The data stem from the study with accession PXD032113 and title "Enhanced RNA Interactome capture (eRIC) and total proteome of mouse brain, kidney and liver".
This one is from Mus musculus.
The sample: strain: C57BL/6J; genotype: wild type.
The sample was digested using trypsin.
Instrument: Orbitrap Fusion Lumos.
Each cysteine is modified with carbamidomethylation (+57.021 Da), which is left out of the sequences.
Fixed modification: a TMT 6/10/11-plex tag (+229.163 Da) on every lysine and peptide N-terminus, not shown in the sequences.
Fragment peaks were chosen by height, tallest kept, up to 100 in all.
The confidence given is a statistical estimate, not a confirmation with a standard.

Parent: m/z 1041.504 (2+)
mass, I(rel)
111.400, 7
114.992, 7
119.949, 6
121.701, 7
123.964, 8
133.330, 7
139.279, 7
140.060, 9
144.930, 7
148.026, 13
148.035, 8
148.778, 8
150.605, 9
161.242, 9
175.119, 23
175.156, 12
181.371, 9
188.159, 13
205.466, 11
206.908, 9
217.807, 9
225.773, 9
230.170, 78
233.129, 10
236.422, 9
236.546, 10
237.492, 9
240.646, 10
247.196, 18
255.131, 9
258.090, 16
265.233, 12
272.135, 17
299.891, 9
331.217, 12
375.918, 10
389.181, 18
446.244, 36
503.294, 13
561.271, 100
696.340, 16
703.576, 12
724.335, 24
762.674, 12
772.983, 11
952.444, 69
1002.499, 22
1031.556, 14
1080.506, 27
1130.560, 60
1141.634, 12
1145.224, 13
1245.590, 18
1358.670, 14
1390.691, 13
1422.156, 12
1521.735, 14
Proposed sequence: TDDYLDQPCLETINR
Est. probability: 99%
Modified residues: only the fixed ones
Monoisotopic mass: 2080.9938 Da
Intensity explained: 58%
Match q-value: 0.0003
Protein match: Rab GDP dissociation inhibitor alpha (Gdi1, P50396)
Residues: 194-208
Species: Mus musculus
Residues the ladder does not order: P8-E11, T12-N14
Peak assignments:
ion	m/z
y1	175.12
tag ion	230.17
PC internal	258.09
y2-NH3	272.14
b1	331.22
b2	446.24
y4	503.29
b3	561.27
a4	696.34
b4	724.34
b6	952.44
y8	1002.50
b7	1080.51
y9	1130.56
y10	1245.59
y11	1358.67
y12	1521.74